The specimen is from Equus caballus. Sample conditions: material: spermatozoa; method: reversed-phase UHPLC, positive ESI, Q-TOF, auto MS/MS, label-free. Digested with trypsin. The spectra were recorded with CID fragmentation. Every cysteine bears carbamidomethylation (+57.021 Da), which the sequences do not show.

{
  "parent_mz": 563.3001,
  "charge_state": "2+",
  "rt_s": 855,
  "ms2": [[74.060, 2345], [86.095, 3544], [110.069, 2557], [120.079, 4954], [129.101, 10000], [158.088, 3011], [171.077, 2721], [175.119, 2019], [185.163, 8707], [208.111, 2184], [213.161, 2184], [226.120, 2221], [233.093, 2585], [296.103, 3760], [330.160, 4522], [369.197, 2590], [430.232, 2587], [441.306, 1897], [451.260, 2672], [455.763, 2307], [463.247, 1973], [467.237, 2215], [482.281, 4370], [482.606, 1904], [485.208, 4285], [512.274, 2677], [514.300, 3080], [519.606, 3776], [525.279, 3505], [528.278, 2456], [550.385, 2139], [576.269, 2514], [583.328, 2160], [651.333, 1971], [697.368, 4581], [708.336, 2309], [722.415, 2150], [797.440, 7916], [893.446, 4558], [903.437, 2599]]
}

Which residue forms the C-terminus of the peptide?
Arginine, R.

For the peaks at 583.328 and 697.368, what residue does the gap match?
The spacing comes out at 114.040. That corresponds to asparagine (N), residue mass 114.043.

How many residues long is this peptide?
Residues: 10.

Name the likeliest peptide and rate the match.
DTLVNTIGHR 99%

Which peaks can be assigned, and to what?
175.119 → y1+
369.197 → y3+
482.281 → y4+
583.328 → y5+
697.368 → y6+
330.160 → b3+
467.237 → b9-H2O++
74.060 → Imm-T
86.095 → Imm-L/I
110.069 → Imm-H

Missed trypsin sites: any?
No missed sites.

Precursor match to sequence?
Theory gives m/z 563.3042; the error is then -7.3 ppm.

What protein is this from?
Enoyl-CoA delta isomerase 1, mitochondrial (ECI1, A0A9L0T0L9), residues 375 to 384.